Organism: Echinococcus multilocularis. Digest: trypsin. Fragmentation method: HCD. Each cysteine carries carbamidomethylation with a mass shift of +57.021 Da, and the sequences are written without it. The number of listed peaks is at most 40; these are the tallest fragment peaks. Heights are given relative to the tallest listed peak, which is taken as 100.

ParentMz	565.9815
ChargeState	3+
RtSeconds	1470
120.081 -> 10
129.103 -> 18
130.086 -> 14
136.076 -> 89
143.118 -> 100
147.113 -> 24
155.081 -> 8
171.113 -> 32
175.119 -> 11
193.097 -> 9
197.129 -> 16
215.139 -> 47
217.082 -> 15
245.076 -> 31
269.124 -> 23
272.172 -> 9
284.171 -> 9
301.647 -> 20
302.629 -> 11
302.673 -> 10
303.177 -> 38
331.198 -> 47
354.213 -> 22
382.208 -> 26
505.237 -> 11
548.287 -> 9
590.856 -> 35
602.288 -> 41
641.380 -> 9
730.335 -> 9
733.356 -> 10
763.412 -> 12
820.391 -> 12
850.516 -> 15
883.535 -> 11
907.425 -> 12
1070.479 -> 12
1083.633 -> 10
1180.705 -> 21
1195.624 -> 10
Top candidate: AVDETPTVSRPVLPSK
How sure: 0.90
Elemental formula: C74H126N20O25; Calculated mass: 1694.9203 Da; Share of listed intensity explained: 37%; Bonds covered: 6 of 15; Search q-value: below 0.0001; Source protein: Stomatin protein 2 (EmuJ_000951400, A0A068YHZ2); Observed mass: 1694.923 Da
Fragment assignments: y1-H2O = 129.103, y1-NH3 = 130.086, a2 = 143.118, y1 = 147.113, b2 = 171.113, y3 = 331.198, y11 2+ = 590.856, y12 2+ = 641.380, y14 2+ = 763.412, y8 = 883.535, y11 = 1180.705